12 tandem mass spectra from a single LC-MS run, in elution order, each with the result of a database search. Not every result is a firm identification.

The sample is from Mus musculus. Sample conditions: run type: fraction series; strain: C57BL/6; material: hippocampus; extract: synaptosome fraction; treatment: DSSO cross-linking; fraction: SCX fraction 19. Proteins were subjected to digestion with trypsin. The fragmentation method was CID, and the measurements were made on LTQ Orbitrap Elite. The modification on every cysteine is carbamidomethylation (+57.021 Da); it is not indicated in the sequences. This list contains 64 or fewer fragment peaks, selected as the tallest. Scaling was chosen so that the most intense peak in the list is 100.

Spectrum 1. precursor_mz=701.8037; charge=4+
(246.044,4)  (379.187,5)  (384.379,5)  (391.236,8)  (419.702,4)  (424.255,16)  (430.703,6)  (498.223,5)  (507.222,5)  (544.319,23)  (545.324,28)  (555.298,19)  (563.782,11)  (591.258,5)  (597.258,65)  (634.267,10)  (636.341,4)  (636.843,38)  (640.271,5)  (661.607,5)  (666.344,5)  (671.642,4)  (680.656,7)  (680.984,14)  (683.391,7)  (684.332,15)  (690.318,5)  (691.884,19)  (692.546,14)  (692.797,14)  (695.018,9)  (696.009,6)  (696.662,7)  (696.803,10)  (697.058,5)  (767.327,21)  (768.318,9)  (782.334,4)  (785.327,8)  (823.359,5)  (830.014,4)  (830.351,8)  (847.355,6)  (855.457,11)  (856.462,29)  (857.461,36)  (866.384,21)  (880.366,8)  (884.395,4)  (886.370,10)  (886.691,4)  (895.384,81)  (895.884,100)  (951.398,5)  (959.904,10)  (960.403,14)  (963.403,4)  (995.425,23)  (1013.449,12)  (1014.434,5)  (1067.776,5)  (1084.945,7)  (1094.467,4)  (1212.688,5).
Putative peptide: EGKPEDEVEPEDEEKSDEDEKPDK isolated at M+2, 80%; another sequence or form, 20%
Matched peaks:
430.703,y7^2
498.223,b9-H2O^2
507.222,b9^2
597.258,y15^3
640.271,y16^3
696.803,precursor-H2O^4
697.058,precursor-H2O^4 isotope
782.334,y13^2
785.327,b7
830.014,y21^3
830.351,y21^3 isotope
866.384,b8-H2O
884.395,b8
886.370,y15-H2O^2
895.384,y15^2
895.884,y15^2 isotope
951.398,y16-NH3^2
959.904,y16^2
960.403,y16^2 isotope
995.425,b9-H2O
1013.449,b9

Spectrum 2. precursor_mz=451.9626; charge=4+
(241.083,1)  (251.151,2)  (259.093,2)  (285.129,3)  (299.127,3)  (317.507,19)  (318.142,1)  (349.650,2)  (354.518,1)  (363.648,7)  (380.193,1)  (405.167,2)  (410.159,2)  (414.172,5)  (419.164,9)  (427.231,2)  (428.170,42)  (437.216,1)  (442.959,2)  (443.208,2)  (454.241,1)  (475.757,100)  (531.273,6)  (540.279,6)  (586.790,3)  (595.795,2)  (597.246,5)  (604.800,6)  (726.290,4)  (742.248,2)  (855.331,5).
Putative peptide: IHEGCEEPAT(+27.99)HNALAK, 35%; another sequence or form, 65%
Matched peaks:
241.083,EE-H2O internal
251.151,b2
259.093,EE internal
299.127,b5^2
317.507,y9^3
363.648,b6^2
380.193,b3
419.164,b7-H2O^2
427.231,y8^2
428.170,b7^2
437.216,b4
475.757,y9^2
531.273,y10-H2O^2
540.279,y10^2
595.795,y11-H2O^2
597.246,b5
604.800,y11^2
726.290,b6
855.331,b7

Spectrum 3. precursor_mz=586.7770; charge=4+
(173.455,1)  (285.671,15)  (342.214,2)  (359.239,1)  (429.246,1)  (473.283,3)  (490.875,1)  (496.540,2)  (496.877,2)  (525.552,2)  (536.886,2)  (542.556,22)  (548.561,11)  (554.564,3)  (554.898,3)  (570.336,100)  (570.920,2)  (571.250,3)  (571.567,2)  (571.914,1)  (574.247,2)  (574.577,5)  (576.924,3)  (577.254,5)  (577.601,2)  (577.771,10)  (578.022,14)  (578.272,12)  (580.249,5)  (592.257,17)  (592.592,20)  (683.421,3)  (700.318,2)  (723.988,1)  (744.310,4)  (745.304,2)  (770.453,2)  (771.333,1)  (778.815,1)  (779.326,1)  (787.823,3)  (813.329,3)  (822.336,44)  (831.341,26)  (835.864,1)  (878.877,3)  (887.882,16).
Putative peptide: N(+0.98)TQGGHSRNSSGSSESSLPNLAR, 40%; NTQGGHSRN(+0.98)SSGSSESSLPNLAR, 40%; NTQ(+0.98)GGHSRNSSGSSESSLPNLAR, 5%; another sequence or form, 15%
The peaks do not settle the modification site.
Matched peaks (best match):
285.671,y5^2
342.214,y6^2
359.239,y3
429.246,y8^2
473.283,y4
496.540,b15^3
496.877,b15^3 isotope
525.552,b16^3
554.564,b17^3
554.898,b17^3 isotope
570.336,y5
592.257,b18^3
592.592,b18^3 isotope
683.421,y6
700.318,b21^3
744.310,b15^2
770.453,y7
778.815,b16-H2O^2
787.823,b16^2
831.341,b17^2
878.877,b18-H2O^2
887.882,b18^2

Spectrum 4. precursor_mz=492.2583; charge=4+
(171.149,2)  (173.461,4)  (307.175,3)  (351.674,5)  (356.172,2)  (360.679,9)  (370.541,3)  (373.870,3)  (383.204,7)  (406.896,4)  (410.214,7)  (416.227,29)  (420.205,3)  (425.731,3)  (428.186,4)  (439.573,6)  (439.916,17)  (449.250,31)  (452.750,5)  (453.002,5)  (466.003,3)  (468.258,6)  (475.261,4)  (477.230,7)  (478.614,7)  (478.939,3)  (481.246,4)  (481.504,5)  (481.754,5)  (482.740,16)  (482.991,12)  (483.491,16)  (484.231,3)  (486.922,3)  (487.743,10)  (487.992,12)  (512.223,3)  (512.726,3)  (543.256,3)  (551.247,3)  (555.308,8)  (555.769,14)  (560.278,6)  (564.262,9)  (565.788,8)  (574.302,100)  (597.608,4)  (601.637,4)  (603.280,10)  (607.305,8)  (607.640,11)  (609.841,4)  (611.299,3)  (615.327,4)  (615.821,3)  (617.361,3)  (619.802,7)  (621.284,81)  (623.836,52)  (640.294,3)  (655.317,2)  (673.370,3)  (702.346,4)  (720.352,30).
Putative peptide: (+43.01)-DRVETLRPHVVGSGGTDK, 25%; another sequence or form, 75%
Matched peaks:
351.674,y8-H2O^2
360.679,y8^2
383.204,b9^3
410.214,y9^2
416.227,b10^3
420.205,y4
449.250,b11^3
452.750,y17^4
453.002,y17^4 isotope
468.258,b12^3
475.261,y14^3
477.230,y5
543.256,b4
564.262,y6
565.788,b9-NH3^2
574.302,b9^2
607.305,b17^3
607.640,b17^3 isotope
615.327,b10-NH3^2
621.284,y7
623.836,b10^2
673.370,b11^2
702.346,y8-H2O
720.352,y8

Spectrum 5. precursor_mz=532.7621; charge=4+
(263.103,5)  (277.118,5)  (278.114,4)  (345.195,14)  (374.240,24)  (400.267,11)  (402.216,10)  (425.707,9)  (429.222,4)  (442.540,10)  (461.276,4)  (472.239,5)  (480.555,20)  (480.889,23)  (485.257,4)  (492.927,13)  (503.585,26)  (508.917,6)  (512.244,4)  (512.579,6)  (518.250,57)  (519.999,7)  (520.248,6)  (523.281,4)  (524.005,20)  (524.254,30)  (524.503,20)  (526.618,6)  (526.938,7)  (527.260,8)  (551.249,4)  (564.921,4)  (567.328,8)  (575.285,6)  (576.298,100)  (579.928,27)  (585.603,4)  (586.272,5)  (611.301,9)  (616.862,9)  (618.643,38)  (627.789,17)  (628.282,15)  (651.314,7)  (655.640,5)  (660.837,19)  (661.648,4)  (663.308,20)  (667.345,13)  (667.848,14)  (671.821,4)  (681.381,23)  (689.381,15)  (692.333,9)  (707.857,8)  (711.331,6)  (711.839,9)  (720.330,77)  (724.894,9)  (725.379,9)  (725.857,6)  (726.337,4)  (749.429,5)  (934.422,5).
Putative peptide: MPPRRDAMPSDANLN(+0.98)SINK, 70%; MPPRRDAMPSDANLNSIN(+0.98)K, 10%; another sequence or form, 20%
The peaks do not settle the modification site.
Matched peaks (best match):
345.195,y6^2
374.240,y3
402.216,y7^2
429.222,y8-NH3^2
442.540,b12^3
461.276,y4
480.555,b13^3
480.889,b13^3 isotope
518.250,b14^3
576.298,y5
585.603,b16^3
627.789,b11^2
663.308,b12^2
689.381,y6
720.330,b13^2

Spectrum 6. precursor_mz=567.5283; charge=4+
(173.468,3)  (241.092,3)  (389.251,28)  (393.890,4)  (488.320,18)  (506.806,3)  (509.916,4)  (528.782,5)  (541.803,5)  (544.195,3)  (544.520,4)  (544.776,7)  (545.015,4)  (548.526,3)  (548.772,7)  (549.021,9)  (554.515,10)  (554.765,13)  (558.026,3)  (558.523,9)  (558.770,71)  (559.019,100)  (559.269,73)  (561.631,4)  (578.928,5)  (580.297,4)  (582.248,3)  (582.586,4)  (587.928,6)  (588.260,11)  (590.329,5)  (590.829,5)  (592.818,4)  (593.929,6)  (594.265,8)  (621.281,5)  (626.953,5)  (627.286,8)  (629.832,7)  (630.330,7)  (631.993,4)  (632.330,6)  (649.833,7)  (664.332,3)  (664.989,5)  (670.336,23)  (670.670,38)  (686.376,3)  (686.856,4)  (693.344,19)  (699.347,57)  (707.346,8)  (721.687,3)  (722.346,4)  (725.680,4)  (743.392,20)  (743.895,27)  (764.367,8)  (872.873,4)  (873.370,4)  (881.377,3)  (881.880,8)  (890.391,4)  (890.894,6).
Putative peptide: GNSDRPLNDNQW(+31.99)HNVVITR, 85%; another sequence or form, 15%
Mods: dioxidation on W12 | Molecular formula: C94H147N33O33 | Precursor mass error: +0.1 ppm
Matched peaks:
241.092,b3-H2O
389.251,y3
488.320,y4
509.916,y12^3
528.782,y8^2
593.929,b15^3
594.265,b15^3 isotope
626.953,b16^3
627.286,b6
631.993,y15^3
632.330,y15^3 isotope
649.833,y10^2
670.336,y16^3
670.670,y16^3 isotope
699.347,y17^3
707.346,y11^2
764.367,y12^2
881.880,b15-NH3^2
890.391,b15^2
890.894,b15^2 isotope

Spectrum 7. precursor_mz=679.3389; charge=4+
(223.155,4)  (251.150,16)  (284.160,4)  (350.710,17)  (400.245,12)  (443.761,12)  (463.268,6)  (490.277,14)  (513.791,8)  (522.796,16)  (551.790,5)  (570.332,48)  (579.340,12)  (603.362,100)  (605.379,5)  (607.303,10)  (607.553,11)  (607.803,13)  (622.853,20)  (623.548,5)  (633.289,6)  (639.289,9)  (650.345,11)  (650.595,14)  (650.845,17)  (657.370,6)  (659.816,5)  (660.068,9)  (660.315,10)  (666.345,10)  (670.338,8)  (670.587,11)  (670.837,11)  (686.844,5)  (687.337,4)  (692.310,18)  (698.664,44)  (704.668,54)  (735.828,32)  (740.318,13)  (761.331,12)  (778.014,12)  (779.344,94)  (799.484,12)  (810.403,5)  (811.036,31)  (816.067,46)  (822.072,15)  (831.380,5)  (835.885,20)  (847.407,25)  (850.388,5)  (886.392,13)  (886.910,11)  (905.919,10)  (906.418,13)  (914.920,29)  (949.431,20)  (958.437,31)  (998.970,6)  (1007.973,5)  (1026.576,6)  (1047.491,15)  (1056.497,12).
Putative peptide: HIPAALPVSGTLSSS(+79.97)NPDLLQSHHR, 65%; HIPAALPVSGTLSSSNPDLLQS(+79.97)HHR, 15%; HIPAALPVSGTLSS(+79.97)SNPDLLQSHHR, 10%
The peaks do not settle the modification site.
Matched peaks (best match):
223.155,a2
251.150,b2
284.160,PVS internal
350.710,b7^2
400.245,b8^2
443.761,b9^2
463.268,b10-H2O^2
490.277,b5
513.791,b11-H2O^2
522.796,b11^2
551.790,y9^2
570.332,b12-H2O^2
579.340,b12^2
603.362,b6
622.853,b13^2
639.289,y17^3
657.370,b14-H2O^2
686.844,y12-H3PO4^2
692.310,y11^2
704.668,y19^3
735.828,y12^2
779.344,y13^2
799.484,b8
822.072,y23^3
835.885,y14^2
847.407,b24^3
905.919,y16-H2O^2
906.418,y16-H2O^2 isotope
914.920,y16^2
949.431,y17-H2O^2
958.437,y17^2
998.970,y18-H2O^2
1007.973,y18^2
1026.576,b11-H2O
1047.491,y19-H2O^2
1056.497,y19^2

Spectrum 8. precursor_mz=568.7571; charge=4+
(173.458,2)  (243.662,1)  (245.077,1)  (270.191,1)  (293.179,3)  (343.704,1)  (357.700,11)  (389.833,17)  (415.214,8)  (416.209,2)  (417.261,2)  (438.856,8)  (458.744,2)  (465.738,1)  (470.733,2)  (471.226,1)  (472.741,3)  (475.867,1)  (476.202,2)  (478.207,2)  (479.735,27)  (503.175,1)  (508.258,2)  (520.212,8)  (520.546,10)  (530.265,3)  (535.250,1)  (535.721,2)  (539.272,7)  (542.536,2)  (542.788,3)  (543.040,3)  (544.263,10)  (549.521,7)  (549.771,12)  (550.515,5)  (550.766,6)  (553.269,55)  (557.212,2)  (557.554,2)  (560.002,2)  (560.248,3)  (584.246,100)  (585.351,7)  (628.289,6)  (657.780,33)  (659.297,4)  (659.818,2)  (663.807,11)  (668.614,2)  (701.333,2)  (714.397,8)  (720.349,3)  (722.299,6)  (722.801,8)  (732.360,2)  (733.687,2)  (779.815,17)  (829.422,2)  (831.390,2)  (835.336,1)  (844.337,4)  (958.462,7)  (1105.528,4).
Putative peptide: LRFPAEDEFPDLSSHNNHM(+15.99), 99%
Mods: oxidation on M19 | Molecular formula: C98H142N28O33S | Precursor mass error: -1.0 ppm
Matched peaks:
245.077,ED internal
270.191,b2
293.179,b5^2
357.700,b6^2
389.833,y10^3
415.214,b7^2
417.261,b3
438.856,y11^3
470.733,b8-H2O^2
471.226,b8-NH3^2
478.207,y8^2
479.735,b8^2
520.212,y13^3
520.546,y13^3 isotope
535.721,y9^2
544.263,b9-H2O^2
553.269,b9^2
584.246,y10^2
585.351,b5
657.780,y11^2
714.397,b6
722.299,y12^2
722.801,y12^2 isotope
779.815,y13^2
829.422,b7
835.336,y14-H2O^2
844.337,y14^2
958.462,b8
1105.528,b9

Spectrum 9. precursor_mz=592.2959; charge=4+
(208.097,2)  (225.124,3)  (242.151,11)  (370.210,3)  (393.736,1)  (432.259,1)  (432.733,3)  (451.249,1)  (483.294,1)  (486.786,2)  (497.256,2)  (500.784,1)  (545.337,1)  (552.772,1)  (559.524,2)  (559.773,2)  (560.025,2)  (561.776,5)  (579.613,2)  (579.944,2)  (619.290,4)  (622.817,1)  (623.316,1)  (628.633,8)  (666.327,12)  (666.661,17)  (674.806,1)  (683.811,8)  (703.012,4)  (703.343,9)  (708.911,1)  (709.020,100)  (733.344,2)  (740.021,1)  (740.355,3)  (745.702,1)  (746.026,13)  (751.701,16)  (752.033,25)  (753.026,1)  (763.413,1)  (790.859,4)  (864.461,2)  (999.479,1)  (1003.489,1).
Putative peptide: LQQLFRDVEDEETW(+31.99)IREK, 90%
Mods: dioxidation on W14 | Molecular formula: C103H160N28O36 | Precursor mass error: -0.2 ppm
Matched peaks:
225.124,b2-NH3
242.151,b2
370.210,b3
393.736,b6^2
432.259,y3
432.733,y6^2
451.249,b7^2
483.294,b4
497.256,y7^2
500.784,b8^2
545.337,y4
552.772,y8-H2O^2
561.776,y8^2
579.613,y13^3
579.944,y13^3 isotope
619.290,y9^2
622.817,b10^2
623.316,b10^2 isotope
628.633,y14^3
666.327,y15^3
666.661,y15^3 isotope
674.806,y10-H2O^2
683.811,y10^2
709.020,y16^3
733.344,y11^2
751.701,y17^3
752.033,y17^3 isotope
763.413,y5
790.859,y12^2
864.461,y6

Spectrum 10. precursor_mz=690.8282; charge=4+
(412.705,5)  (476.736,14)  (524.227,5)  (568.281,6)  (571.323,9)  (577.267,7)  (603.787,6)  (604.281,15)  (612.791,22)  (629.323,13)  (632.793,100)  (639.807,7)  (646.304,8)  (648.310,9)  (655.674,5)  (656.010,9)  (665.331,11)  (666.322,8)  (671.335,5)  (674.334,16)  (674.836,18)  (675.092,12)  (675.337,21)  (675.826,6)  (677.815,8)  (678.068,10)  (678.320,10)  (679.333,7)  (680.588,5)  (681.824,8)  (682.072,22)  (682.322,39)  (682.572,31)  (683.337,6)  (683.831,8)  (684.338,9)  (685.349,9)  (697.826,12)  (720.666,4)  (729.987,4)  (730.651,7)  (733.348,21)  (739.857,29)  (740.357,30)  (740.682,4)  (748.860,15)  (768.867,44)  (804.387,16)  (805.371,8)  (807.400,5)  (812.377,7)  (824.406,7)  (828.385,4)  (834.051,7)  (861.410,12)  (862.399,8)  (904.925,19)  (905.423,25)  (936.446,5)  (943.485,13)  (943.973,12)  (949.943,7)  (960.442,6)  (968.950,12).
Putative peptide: QHQFPSVQSNAAAYLQHLCFGDNK, 90%
Mods: only the fixed ones | Molecular formula: C121H178N36O37S | Precursor mass error: -1.4 ppm
Matched peaks:
412.705,b7^2
476.736,b8^2
524.227,b4-NH3
577.267,b10^2
603.787,b11-H2O^2
604.281,b11-NH3^2
612.791,b11^2
639.807,b12-NH3^2
646.304,y17^3
648.310,b12^2
674.334,b18^3
679.333,y18^3
683.831,b13^2
684.338,b13^2 isotope
697.826,y11^2
733.348,y12^2
740.682,y20^3
768.867,y13^2
804.387,y14^2
824.406,b7
834.051,b22^3
861.410,y15^2
904.925,y16^2
905.423,y16^2 isotope
960.442,y17-NH3^2
968.950,y17^2

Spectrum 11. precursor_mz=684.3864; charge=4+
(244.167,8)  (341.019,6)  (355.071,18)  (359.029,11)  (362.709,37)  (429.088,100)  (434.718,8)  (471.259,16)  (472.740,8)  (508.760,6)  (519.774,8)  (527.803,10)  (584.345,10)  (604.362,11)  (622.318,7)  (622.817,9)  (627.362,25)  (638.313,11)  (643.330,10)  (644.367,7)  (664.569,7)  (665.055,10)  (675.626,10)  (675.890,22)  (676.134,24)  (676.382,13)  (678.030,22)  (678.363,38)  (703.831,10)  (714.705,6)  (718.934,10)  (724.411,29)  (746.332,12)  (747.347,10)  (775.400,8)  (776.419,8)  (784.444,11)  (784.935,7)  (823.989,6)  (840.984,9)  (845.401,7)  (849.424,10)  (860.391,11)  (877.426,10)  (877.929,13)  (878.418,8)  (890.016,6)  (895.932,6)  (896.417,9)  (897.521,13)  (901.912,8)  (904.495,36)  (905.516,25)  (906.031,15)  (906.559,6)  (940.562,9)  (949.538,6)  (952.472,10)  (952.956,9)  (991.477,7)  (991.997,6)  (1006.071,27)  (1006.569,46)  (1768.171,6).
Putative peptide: none found

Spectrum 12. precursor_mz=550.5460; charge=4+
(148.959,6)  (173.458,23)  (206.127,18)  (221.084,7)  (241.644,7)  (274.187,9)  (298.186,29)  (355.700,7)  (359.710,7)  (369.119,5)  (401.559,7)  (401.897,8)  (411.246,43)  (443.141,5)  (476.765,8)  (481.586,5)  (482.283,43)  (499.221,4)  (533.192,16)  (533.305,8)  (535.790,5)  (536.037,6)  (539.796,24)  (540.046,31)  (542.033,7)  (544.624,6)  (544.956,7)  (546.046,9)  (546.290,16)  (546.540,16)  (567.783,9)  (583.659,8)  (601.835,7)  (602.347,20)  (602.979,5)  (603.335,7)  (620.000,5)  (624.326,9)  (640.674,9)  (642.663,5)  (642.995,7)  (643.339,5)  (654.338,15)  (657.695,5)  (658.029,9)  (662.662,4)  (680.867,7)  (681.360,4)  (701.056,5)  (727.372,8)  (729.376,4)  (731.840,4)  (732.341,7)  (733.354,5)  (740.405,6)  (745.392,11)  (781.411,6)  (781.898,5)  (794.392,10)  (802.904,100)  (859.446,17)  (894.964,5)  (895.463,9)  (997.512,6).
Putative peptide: (+43.01)-GQLRLEQEHLLEDIAHVR, 80%; another sequence or form, 20%
Matched peaks:
206.127,y3^2
241.644,y4^2
274.187,y2
298.186,y5^2
355.700,y6^2
401.559,y10^3
401.897,y10^3 isotope
411.246,y3
476.765,y8^2
482.283,y4
533.305,y9^2
546.046,precursor-H2O^4
546.290,precursor-NH3^4
546.540,precursor-NH3^4 isotope
567.783,b9^2
601.835,y10^2
620.000,y15^3
624.326,b10^2
642.663,b16^3
642.995,b16^3 isotope
657.695,y16^3
658.029,y16^3 isotope
680.867,b11^2
740.405,b6
745.392,b12^2
794.392,b13-NH3^2
802.904,b13^2
859.446,b14^2
894.964,b15^2
895.463,b15^2 isotope
997.512,b8